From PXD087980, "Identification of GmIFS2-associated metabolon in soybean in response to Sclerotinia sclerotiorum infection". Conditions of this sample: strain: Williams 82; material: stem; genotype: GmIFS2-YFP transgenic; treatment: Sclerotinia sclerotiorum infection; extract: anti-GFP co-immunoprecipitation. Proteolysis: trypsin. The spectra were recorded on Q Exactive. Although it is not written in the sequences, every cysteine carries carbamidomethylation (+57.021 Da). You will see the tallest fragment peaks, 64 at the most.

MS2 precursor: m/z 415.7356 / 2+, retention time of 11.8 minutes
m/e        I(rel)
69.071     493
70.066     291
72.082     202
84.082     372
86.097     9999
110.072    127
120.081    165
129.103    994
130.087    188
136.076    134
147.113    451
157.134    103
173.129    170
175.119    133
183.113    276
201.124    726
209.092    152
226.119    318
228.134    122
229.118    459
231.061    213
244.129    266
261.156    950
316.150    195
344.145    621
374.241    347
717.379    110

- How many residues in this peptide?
  7 residues long.

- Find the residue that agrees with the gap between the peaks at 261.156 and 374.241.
  A difference of 113.085 is observed; it matches leucine or isoleucine (L/I), residue mass 113.084.

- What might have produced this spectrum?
  IDDILNK (99%)

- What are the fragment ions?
  147.113 y1, 261.156 y2, 374.241 y3, 717.379 y6, 229.118 b2, 344.145 b3, 129.103 y1-H2O, 130.087 y1-NH3, 244.129 y2-NH3, 201.124 a2, 316.150 a3, 228.134 internal LN, 231.061 internal DD, 84.082 imm(K-NH3), 86.097 imm(L/I)

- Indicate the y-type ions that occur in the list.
  y1, y2, y3 and y6.

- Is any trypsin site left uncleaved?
  No, none.

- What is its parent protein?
  2-hydroxyisoflavanone synthase (IFS2, Q9SWR5), residues 233 to 239; the same sequence is also encoded elsewhere (other genes: 8).

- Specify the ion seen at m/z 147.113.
  m/z 147.113 corresponds to y1, i.e. the last residue (K), charge 1+.